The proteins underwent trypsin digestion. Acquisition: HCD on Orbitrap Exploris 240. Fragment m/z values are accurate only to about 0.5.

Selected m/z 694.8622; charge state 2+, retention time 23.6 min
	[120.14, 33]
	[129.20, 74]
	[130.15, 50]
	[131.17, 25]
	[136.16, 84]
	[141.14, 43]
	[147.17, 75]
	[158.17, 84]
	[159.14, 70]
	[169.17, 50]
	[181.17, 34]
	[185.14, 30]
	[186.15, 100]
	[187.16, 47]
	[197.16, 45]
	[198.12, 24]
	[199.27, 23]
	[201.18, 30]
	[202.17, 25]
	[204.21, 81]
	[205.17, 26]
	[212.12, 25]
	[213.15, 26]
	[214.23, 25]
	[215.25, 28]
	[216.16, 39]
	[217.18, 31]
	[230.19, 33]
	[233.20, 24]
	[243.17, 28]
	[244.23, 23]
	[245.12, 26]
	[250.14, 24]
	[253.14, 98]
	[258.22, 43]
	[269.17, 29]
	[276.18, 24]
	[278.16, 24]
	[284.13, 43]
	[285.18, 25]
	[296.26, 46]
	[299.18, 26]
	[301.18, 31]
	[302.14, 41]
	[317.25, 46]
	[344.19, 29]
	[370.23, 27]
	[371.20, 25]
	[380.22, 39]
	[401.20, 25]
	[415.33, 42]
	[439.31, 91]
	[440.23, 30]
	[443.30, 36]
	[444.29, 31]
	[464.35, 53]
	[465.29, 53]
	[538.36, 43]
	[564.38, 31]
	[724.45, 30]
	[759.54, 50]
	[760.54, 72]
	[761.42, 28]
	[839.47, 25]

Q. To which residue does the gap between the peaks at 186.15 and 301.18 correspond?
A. The spacing comes out at 115.03. That corresponds to aspartate (D), residue mass 115.03.

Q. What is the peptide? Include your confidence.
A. {"NADNSQPVVFIGK": 0.99}

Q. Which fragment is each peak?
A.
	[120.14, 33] immonium F
	[129.20, 74] y1-H2O
	[130.15, 50] unassigned
	[131.17, 25] unassigned
	[136.16, 84] unassigned
	[141.14, 43] unassigned
	[147.17, 75] y1
	[158.17, 84] a2
	[159.14, 70] unassigned
	[169.17, 50] unassigned
	[181.17, 34] unassigned
	[185.14, 30] unassigned
	[186.15, 100] b2
	[187.16, 47] unassigned
	[197.16, 45] unassigned
	[198.12, 24] unassigned
	[199.27, 23] unassigned
	[201.18, 30] unassigned
	[202.17, 25] unassigned
	[204.21, 81] y2
	[205.17, 26] unassigned
	[212.12, 25] unassigned
	[213.15, 26] unassigned
	[214.23, 25] unassigned
	[215.25, 28] unassigned
	[216.16, 39] unassigned
	[217.18, 31] unassigned
	[230.19, 33] unassigned
	[233.20, 24] unassigned
	[243.17, 28] unassigned
	[244.23, 23] unassigned
	[245.12, 26] unassigned
	[250.14, 24] unassigned
	[253.14, 98] unassigned
	[258.22, 43] unassigned
	[269.17, 29] unassigned
	[276.18, 24] unassigned
	[278.16, 24] unassigned
	[284.13, 43] b3-NH3
	[285.18, 25] unassigned
	[296.26, 46] unassigned
	[299.18, 26] y3-H2O
	[301.18, 31] b3
	[302.14, 41] unassigned
	[317.25, 46] y3
	[344.19, 29] unassigned
	[370.23, 27] unassigned
	[371.20, 25] unassigned
	[380.22, 39] unassigned
	[401.20, 25] unassigned
	[415.33, 42] b4
	[439.31, 91] unassigned
	[440.23, 30] unassigned
	[443.30, 36] unassigned
	[444.29, 31] unassigned
	[464.35, 53] y4
	[465.29, 53] unassigned
	[538.36, 43] unassigned
	[564.38, 31] unassigned
	[724.45, 30] unassigned
	[759.54, 50] y7
	[760.54, 72] unassigned
	[761.42, 28] unassigned
	[839.47, 25] unassigned

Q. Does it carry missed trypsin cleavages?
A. There are none.

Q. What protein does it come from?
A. Cytosol aminopeptidase (LOC552109, A0A7M7IS14), residues 263 to 275.

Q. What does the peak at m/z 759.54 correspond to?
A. The peak at m/z 759.54 belongs to y7, i.e. the last 7 residues (PVVFIGK), charge 1+.

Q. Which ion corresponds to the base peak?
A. The ion b2 accounts for m/z 186.15: the first 2 residues (NA), charge 1+.